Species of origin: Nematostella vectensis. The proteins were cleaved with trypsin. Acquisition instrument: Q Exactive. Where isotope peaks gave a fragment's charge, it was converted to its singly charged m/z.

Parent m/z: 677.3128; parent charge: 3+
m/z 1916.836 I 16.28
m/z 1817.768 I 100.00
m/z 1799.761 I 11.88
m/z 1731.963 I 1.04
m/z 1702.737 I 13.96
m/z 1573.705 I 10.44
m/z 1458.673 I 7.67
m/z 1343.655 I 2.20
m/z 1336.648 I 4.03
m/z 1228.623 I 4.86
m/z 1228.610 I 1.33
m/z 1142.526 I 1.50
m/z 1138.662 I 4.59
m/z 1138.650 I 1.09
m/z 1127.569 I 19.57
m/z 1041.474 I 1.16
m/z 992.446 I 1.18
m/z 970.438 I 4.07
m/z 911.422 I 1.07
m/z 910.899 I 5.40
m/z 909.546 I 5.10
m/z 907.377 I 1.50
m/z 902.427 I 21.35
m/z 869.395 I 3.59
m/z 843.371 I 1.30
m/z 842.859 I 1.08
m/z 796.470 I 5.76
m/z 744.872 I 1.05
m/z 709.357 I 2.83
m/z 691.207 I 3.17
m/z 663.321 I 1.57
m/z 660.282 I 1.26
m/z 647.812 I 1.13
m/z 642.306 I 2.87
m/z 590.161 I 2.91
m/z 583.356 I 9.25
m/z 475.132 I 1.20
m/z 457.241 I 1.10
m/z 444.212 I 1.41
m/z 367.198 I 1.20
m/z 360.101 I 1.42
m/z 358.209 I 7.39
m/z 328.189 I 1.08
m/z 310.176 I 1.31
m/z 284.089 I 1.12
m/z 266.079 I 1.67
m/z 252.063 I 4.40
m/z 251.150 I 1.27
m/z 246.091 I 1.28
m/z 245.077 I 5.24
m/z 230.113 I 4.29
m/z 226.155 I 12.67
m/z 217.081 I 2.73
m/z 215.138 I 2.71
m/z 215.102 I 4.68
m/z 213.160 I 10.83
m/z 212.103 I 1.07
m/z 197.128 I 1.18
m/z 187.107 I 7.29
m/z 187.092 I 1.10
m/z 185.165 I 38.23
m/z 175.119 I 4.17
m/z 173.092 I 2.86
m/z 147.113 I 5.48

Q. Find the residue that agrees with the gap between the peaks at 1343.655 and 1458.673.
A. Observed difference: 115.018. Matching residue: aspartate (D). Residue mass: 115.027.

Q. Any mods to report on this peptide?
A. No modifications to list.

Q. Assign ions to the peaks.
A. {"1817.768": "y16", "185.165": "a2", "902.427": "y8", "1127.569": "y10", "1916.836": "y17", "1702.737": "y15", "226.155": "int. PK", "1799.761": "y16-H2O", "213.160": "b2", "1573.705": "y14", "1458.673": "y13", "187.107": "int. VD-CO", "147.113": "y1", "245.077": "int. DE", "1228.623": "y11", "215.102": "int. VD", "642.306": "y6", "217.081": "int. DT", "1343.655": "y12", "663.321": "y12-H2O²⁺", "360.101": "int. DED", "310.176": "y2", "843.371": "y15-NH3²⁺", "475.132": "int. DEDD", "367.198": "y3", "328.189": "b3"}

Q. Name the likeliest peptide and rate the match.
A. LVDEDDDTPKPYTSSGYK [very high]